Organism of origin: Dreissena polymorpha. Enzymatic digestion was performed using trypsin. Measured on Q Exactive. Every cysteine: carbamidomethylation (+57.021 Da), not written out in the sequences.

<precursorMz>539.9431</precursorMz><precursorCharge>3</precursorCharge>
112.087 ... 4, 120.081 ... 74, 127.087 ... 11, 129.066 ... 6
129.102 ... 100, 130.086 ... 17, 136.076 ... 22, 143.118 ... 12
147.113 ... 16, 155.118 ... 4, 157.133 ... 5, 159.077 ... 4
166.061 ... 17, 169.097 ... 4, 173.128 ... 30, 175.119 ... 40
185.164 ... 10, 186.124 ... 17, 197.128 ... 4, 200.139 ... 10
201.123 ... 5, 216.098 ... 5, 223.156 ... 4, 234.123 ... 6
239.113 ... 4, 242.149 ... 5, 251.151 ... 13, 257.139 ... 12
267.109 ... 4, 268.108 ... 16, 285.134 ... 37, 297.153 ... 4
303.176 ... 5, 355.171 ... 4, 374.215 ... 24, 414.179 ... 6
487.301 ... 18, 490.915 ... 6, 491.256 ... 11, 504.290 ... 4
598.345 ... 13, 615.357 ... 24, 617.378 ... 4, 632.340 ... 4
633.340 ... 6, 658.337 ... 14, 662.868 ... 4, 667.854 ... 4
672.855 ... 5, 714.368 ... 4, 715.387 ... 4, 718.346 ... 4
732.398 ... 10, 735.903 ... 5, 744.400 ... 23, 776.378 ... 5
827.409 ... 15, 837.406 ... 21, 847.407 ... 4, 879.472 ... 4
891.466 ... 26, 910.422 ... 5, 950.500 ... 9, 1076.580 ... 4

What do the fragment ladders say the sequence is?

A precursor at m/z 539.9431 with charge 3+ means a neutral mass of 1616.807 Da.

Beginning at water plus a proton (19.018), read the y ions from the C-terminus:
y1 175.119: +156.101 = R
y2 303.176: +128.057 = Q
y3 374.215: +71.039 = A
y4 487.301: +113.086 = L/I
y5 615.357: +128.056 = Q
y6 744.400: +129.043 = E
y7 891.466: +147.066 = F
y9 1076.580: +185.114 = a mass that would fit G + K
End of the y ladder to MH+: 541.23 = an unassigned stretch

The b series is read from the N-terminus and starts from a proton (1.007):
b2 285.134: +284.127 = a mass that would fit F + H
b3 414.179: +129.045 = E

From b 414.179, y 1076.580 and the neutral mass: 128.06 = Q

So far the sequence reads <284.127>EQ<185.114>FEQLAQR, with masses in place of the unread parts. L is written for L/I.

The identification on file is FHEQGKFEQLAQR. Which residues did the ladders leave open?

FH weighs 284.127, for the gap of 284.127.
GK weighs 185.116, for the gap of 185.114.
Its calculated mass is 1616.806 Da, and the precursor gives 1616.807.

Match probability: 0.99
Peak identities: 112.087 -> immonium R-NH3, 120.081 -> immonium F, 175.119 -> y1+, 257.139 -> a2+, 285.134 -> b2+, 303.176 -> y2+, 355.171 -> b6-H2O++, 374.215 -> y3+, 414.179 -> b3+, 487.301 -> y4+, 615.357 -> y5+, 744.400 -> y6+, 891.466 -> y7+, 1076.580 -> y9+